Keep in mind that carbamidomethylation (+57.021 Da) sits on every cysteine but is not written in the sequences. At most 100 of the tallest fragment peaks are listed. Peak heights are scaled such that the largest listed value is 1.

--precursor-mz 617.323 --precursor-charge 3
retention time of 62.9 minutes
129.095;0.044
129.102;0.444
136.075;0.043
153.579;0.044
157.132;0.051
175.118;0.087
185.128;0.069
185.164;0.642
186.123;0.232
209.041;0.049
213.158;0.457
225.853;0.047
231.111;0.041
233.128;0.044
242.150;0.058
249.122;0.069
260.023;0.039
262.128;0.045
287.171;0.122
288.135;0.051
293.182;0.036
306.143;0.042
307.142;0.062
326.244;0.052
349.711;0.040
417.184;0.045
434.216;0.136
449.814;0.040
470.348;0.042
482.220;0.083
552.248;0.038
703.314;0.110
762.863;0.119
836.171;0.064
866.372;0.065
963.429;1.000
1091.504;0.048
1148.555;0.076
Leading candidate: LVIAGFTGKPYGPDQMR (99%)
Modified residues: none | Formula: C84H132N22O23S | Calculated mass: 1848.9556 Da | Explained intensity: 76% | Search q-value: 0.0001 | Source protein: Uncharacterized protein (NITMOv2_1641, A0A088ND26) | Residues: 54-70 | Order not fixed by the main ion series: L1-V2, A4-T7, G8-K9, G12-D14, Q15-M16
Assignments: immonium Y at 136.08 | internal IA-CO at 157.13 | y1 at 175.12 | internal IA at 185.13 | a2 at 185.16 | internal GK at 186.12 | b2 at 213.16 | internal FT-H2O at 231.11 | internal IAG at 242.15 | internal FT at 249.12 | internal TGK at 287.17 | internal GFT-H2O at 288.14 | internal GFT at 306.14 | b3 at 326.24 | y3-NH3 at 417.18 | y3 at 434.22 | y8²⁺ at 482.22 | y6 at 703.31 | y14²⁺ at 762.86 | y7 at 866.37 | y8 at 963.43 | y10 at 1148.56

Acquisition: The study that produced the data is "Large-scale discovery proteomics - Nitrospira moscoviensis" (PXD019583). The sample is from Nitrospira moscoviensis. Sample conditions: run type: fraction series; strain: M-1; genome: NZ_CP011801.1; material: cells; medium: NOB mineral salts medium with nitrite; setting: membrane bioreactor, steady state; extract: soluble protein fraction, high pH reversed-phase fractionated; fraction: high pH fraction 7. Proteins were digested with trypsin. Instrument: Q Exactive.